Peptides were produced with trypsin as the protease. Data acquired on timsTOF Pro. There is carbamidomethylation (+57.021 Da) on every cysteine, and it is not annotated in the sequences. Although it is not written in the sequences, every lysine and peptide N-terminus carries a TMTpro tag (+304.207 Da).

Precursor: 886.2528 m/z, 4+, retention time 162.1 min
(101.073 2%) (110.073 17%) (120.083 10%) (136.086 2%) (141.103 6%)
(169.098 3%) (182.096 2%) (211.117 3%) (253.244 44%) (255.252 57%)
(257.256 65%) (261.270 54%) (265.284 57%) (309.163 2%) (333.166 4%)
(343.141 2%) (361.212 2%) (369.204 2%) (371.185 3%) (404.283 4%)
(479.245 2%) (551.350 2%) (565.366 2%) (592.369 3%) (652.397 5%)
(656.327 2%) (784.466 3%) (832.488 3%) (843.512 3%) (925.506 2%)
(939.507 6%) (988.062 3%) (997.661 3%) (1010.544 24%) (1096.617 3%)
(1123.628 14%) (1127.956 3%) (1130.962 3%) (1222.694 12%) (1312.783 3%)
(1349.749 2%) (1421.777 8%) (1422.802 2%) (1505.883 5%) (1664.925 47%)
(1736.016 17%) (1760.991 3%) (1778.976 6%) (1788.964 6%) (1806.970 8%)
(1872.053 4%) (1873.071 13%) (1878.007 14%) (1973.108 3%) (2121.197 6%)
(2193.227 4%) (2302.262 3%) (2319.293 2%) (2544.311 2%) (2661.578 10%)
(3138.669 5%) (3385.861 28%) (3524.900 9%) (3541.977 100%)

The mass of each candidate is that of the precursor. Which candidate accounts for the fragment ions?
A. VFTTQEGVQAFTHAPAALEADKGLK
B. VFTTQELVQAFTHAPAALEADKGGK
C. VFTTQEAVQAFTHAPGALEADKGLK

Option B: VFTTQELVQAFTHAPAALEADKGGK. b and y ions matched to peaks: 5 for A, 20 for B and 5 for C.

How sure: confident, 99%
Peak assignments:
110.073  Imm-H
120.083  Imm-F
404.283  b1
551.350  b2
565.366  y3
592.369  y6(2+)
652.397  b3
784.466  y10(2+)
939.507  b14(2+)
997.661  y4
1010.544  b6
1096.617  y16(2+)
1123.628  b7
1222.694  b8
1312.783  y7
1421.777  b10
1736.016  y12
1778.976  a13
1788.964  b13-18
1806.970  b13
1873.071  y13
1878.007  b14
2121.197  y15
2302.262  y17-18
3138.669  y24
3541.977  parent